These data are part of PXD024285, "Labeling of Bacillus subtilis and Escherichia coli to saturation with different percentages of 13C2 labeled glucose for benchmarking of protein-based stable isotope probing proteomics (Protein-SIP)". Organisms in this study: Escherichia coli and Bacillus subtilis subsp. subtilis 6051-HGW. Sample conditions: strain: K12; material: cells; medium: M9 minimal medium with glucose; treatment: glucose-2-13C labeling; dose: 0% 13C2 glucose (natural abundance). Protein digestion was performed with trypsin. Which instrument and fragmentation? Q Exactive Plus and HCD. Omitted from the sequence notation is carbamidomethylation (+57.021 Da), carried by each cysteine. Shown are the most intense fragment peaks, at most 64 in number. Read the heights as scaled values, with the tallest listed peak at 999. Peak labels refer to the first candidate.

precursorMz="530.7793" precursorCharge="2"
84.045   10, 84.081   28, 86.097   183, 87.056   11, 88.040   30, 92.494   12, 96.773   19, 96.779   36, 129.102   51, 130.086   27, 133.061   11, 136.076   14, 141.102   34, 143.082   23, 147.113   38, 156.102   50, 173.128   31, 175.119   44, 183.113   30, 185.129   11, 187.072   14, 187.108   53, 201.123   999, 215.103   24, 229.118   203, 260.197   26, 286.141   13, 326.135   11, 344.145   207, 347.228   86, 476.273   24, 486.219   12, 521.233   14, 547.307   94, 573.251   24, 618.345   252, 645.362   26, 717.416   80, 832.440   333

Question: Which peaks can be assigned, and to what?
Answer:
ion	m/z
a2	201.123
y8	832.440
y6	618.345
b3	344.145
b2	229.118
imm(L/I)	86.097
y5	547.307
y3	347.228
y7	717.416
DV-CO internal	187.108
y1-H2O	129.102
y1	147.113
a1	88.040
imm(K-NH3)	84.081
y1-NH3	130.086
y2	260.197
y4	476.273
DV internal	215.103
AA internal	143.082
DVA internal	286.141
b3-H2O	326.135
imm(E-H2O)	84.045

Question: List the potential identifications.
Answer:
  DIDVAAESLK [99%]

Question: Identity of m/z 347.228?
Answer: Peak m/z 347.228 -> y3: the last 3 residues (SLK), charge 1+.

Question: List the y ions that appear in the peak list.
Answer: y1, y2, y3, y4, y5, y6, y7 and y8.

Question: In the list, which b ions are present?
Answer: b2 and b3.

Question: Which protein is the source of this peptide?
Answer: 2-isopropylmalate synthase (leuA, Q8X9Z8, Escherichia coli), residues 80 to 89.